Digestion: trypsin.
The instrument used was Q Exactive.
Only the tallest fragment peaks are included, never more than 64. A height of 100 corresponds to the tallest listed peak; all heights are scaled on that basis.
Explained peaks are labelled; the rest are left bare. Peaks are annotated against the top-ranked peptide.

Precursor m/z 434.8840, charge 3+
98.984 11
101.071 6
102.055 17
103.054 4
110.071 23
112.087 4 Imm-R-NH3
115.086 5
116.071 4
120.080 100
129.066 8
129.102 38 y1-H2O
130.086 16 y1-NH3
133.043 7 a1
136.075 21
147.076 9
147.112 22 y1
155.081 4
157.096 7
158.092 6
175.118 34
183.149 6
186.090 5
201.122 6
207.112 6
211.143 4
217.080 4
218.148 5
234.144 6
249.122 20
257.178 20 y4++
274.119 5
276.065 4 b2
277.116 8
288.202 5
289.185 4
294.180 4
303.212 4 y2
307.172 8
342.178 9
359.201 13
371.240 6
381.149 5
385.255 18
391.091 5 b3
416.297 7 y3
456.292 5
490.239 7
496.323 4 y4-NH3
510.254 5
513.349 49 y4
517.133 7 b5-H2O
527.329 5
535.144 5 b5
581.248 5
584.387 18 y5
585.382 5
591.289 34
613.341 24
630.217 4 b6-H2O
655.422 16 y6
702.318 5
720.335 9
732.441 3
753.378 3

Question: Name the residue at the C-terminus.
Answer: Lysine (K).

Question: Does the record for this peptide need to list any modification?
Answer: Yep: carbamidomethylation on C1.

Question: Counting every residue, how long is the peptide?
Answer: Its length is 12 residues.

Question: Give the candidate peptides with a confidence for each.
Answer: {"C(+57.02)DDGSLAAPIRK": "strong"}

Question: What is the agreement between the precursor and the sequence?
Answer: The error is -7.4 ppm relative to the theoretical m/z of 434.8872.

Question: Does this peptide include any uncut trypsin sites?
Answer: Uncut after R11; total 1.

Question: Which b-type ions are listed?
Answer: b2, b3 and b5.

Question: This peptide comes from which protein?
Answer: Dystroglycan 1 (MEDL_35925, A0A8S3T149), residues 449 to 460; it is shared, with other genes numbering 1.